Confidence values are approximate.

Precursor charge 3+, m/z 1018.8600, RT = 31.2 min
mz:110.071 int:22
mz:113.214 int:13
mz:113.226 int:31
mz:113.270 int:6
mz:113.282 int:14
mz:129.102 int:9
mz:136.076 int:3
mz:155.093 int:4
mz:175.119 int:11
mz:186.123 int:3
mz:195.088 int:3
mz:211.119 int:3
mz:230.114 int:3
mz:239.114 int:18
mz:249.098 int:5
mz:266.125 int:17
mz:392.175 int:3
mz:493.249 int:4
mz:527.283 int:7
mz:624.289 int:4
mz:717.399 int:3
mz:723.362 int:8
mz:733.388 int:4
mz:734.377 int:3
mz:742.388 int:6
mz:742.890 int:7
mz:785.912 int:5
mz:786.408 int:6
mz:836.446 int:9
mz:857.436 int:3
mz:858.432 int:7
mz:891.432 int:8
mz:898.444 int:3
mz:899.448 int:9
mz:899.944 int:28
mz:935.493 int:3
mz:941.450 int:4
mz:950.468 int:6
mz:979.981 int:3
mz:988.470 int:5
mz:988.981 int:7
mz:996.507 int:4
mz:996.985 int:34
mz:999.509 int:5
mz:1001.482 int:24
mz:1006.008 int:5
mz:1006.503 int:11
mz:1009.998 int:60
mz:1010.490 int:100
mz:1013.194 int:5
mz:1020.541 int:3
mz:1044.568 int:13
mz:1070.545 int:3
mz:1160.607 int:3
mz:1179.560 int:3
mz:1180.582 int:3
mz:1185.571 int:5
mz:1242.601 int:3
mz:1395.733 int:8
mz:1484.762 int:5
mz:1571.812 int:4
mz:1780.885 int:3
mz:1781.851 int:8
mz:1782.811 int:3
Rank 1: HQGGIMVLYADGKISPVEDPTLNKVTQGS
P(correct): 0.99
PTMs: none
Formula: C133H216N36O44S
Calculated monoisotopic mass: 3053.5492 Da
Bond coverage: 14 of 28
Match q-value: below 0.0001
Species: Akkermansia muciniphila
Assigned peaks:
ion	m/z
b19-H2O^2	996.985
Imm-H	110.071
b2	266.125
y10	1044.568
b19^2 isotope	1006.503
b8	836.446
b7	723.362
y14^2	742.890
y15^2	786.408
b14^2	742.388
b19^2	1006.008
b15^2	785.912
b11	1185.571
b9	999.509
b2-NH3	249.098
p-NH3^3	1013.194
y14	1484.762
y7	733.388
b5	493.249
b6	624.289
y15	1571.812
b12	1242.601
b10	1070.545
y14-NH3^2	734.377
y4	392.175
Imm-Y	136.076
y18^2	935.493

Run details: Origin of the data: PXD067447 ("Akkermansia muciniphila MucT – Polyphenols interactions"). The sample was obtained from Akkermansia muciniphila ATCC BAA-835. The study examines how the gut bacterium Akkermansia muciniphila MucT adapts at the proteome level to dietary proanthocyanidins, with attention to iron acquisition and xenosiderophore uptake. Cultures were grown in basal medium with cranberry PACs, grape skin PACs, urolithin A or a vehicle control, in triplicate, and harvested after 12 and 21 hours. Recorded for this sample: strain: MucT (ATCC BAA-835); material: cells; medium: basal medium; treatment: vehicle control; time: 21 h. Proteolysis was carried out with trypsin. Fragmentation by HCD; spectra measured on Orbitrap Exploris 480.